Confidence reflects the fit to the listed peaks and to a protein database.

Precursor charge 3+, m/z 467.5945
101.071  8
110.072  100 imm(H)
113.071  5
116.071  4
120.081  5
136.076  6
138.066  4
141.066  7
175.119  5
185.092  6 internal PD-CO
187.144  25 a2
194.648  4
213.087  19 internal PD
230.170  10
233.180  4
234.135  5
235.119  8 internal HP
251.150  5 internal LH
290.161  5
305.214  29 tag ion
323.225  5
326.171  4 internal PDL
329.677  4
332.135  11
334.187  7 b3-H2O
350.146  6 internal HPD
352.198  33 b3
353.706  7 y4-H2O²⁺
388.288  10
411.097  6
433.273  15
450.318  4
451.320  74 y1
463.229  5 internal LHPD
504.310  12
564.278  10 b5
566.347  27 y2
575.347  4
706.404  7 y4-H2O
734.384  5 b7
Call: TLHPDLGTDK[TMTpro]
Probability correct: 99%
Modified residues: a TMTpro tag on K10 | Formula: C55[13C]7H102N14[15N]2O20 | Theoretical neutral mass: 1399.7632 Da | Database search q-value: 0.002 | Protein match: L-lactate dehydrogenase A chain (LDHA, P00338) | Location: 213-222 | Protein's organism: Homo sapiens | Neutral mass: 1399.762 Da

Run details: The sample was obtained from Homo sapiens. The sample: strain: PC3; fraction: 8. The peptides come from proteins digested with trypsin. Data were collected with HCD fragmentation on Q Exactive.